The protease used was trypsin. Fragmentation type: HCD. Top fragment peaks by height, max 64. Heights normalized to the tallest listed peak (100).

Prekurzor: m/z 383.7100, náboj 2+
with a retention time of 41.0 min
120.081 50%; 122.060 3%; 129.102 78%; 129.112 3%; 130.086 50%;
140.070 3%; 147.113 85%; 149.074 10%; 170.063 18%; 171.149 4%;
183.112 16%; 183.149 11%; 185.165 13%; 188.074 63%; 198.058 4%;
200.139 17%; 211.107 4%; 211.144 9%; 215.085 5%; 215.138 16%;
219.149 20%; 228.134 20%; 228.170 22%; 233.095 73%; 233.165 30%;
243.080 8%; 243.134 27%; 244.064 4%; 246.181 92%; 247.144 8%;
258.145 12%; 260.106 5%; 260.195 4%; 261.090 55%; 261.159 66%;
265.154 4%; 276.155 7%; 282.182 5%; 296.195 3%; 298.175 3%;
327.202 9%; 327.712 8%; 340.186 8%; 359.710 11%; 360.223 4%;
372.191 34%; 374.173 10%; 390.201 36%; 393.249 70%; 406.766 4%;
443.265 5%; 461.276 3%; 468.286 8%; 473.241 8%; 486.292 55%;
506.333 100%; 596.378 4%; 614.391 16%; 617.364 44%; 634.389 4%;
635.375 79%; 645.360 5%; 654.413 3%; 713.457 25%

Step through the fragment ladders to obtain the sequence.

Neutral mass 765.405 Da (precursor m/z 383.7100, 2+).

y series, C-terminal residue first, counted from water plus a proton (19.018):
y1 147.113: +128.095 = K
y2 246.181: +99.068 = V
y3 393.249: +147.068 = F
y4 506.333: +113.084 = L/I
y5 635.375: +129.042 = E
Remainder from the last y ion to MH+: 131.04 = M

b ions read from the N-terminal end; the starting point is a proton (1.007):
b2 261.090: +260.083 = perhaps E + M (order unknown)
b3 374.173: +113.083 = L/I
MH+ minus water minus the last b ion: 374.23 = an unread stretch

The peptide in the match is MELFVK, at 765.409 Da by calculation. These steps cannot tell L from I.

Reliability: secure
Assignments: immonium F at 120.081; y1-H2O at 129.102; y1-NH3 at 130.086; y1 at 147.113; internal-EL-CO at 215.138; internal-FV-CO at 219.149; y2-H2O at 228.170; a2 at 233.095; internal-LF-CO at 233.165; b2-H2O at 243.080; internal-EL at 243.134; y2 at 246.181; internal-FV at 247.144; b2 at 261.090; internal-LF at 261.159; internal-ELF-H2O at 372.191; b3 at 374.173; internal-ELF at 390.201; y3 at 393.249; y4 at 506.333; y5-H2O at 617.364; y5 at 635.375